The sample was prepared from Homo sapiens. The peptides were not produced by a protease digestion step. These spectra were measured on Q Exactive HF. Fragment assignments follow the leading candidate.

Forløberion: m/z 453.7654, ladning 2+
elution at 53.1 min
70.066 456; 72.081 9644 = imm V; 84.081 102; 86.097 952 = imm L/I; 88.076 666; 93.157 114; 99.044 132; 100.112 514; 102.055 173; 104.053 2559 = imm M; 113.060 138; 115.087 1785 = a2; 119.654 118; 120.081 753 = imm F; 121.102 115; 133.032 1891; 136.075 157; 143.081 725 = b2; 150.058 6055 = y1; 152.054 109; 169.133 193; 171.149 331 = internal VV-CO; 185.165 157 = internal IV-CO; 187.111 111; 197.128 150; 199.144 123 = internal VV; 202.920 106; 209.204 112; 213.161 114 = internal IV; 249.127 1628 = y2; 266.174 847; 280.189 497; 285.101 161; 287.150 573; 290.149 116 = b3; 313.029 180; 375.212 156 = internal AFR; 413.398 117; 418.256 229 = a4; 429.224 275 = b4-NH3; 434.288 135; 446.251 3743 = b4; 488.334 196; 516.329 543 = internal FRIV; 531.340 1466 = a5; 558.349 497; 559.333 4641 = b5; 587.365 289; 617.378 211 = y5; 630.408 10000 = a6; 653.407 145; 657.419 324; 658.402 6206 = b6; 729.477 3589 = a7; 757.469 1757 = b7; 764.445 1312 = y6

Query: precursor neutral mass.
905.516 Da, which is the difference m/z − 1.00728 multiplied by 2.

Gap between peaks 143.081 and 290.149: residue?
The step is 147.068; phenylalanine (F) has residue mass 147.068 and matches it.

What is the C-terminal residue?
M, that is, methionine.

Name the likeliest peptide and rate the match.
AAFRIVVM, probability 99%